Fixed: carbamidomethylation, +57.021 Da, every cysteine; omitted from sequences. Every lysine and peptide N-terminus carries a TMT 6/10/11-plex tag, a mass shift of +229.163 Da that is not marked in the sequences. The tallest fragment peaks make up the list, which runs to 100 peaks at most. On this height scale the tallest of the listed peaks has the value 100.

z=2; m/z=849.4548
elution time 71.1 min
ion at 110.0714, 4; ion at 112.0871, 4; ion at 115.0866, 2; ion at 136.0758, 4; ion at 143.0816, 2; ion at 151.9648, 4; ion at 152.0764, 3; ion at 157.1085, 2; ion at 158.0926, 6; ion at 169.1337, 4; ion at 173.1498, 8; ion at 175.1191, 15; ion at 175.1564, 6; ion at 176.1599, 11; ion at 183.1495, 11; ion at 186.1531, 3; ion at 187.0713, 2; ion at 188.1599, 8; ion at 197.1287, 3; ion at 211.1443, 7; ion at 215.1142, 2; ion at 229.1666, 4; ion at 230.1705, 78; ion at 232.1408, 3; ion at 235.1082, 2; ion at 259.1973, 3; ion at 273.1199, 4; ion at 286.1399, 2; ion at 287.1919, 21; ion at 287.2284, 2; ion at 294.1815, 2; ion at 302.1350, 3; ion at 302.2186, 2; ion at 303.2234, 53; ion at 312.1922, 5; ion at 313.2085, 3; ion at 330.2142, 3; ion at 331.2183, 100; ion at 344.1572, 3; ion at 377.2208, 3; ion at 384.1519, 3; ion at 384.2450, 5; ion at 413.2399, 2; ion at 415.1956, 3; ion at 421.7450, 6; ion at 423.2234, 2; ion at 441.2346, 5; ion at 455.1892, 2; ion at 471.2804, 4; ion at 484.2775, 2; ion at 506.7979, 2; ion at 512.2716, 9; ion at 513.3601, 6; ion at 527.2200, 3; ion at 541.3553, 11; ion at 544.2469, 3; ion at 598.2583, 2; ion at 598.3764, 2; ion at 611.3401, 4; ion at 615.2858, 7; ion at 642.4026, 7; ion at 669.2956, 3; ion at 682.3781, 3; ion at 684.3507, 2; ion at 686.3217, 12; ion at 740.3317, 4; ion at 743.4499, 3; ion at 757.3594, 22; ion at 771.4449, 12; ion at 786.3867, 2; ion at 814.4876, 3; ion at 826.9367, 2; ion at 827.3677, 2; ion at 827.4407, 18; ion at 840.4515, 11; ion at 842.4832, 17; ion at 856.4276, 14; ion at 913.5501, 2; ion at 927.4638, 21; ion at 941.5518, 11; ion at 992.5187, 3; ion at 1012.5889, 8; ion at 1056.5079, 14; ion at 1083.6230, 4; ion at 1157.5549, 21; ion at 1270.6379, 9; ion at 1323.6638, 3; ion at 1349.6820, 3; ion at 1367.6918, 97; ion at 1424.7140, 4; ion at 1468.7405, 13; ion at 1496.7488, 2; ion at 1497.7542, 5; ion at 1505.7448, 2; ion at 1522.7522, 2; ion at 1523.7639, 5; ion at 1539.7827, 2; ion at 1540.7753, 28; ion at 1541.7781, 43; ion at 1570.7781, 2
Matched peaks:
  175.1191 y1
  232.1408 y2
  544.2469 y5
  615.2858 y6
  686.3217 y7
  757.3594 y8
  856.4276 y9
  927.4638 y10
  1056.5079 y11
  1157.5549 y12
  1270.6379 y13
  1367.6918 y14
  684.3507 y14^2+
  331.2183 b1
  541.3553 b3
  642.4026 b4
  771.4449 b5
  842.4832 b6
  941.5518 b7
  1012.5889 b8
  1083.6230 b9
  157.1085 y1-H2O
  158.0926 y1-NH3
  215.1142 y2-NH3
  527.2200 y5-NH3
  598.2583 y6-NH3
  669.2956 y7-NH3
  740.3317 y8-NH3
  1349.6820 y14-H2O
  303.2234 a1
  513.3601 a3
  743.4499 a5
  814.4876 a6
  913.5501 a7
  840.4515 prec-H2O^2+
  115.0866 AA-CO internal
  143.0816 AA internal
  183.1495 PL-CO internal
  211.1443 PL internal
  273.1199 SQG internal
  294.1815 PLT-H2O internal
  302.1350 TEA internal
  312.1922 PLT internal
  384.1519 AD(-18.01)SQ internal
  441.2346 PLTE internal
  512.2716 PLTEA internal
  611.3401 PLTEAV internal
  112.0871 imm(R-NH3)
  230.1705 whole tag
Likeliest peptide: TPLTEAVAAAD(-18.01)SQGR
Confidence: favoured, 80%
Also possible: TPLTEAVAAADS(-18.01)QGR (outside chance, 5%)
Measured neutral mass: 1696.895 Da

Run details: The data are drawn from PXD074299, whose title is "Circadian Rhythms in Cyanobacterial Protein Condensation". The sample derives from Synechococcus elongatus PCC 7942 = FACHB-805. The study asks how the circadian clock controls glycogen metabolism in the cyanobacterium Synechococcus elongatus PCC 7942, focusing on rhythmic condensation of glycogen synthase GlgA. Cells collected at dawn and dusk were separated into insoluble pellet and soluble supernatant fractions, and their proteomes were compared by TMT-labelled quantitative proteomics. Recorded for this sample: strain: PCC 7942; time: dawn; extract: insoluble pellet fraction. The protease here was trypsin. Instrument: Orbitrap Fusion Lumos; fragmentation: HCD.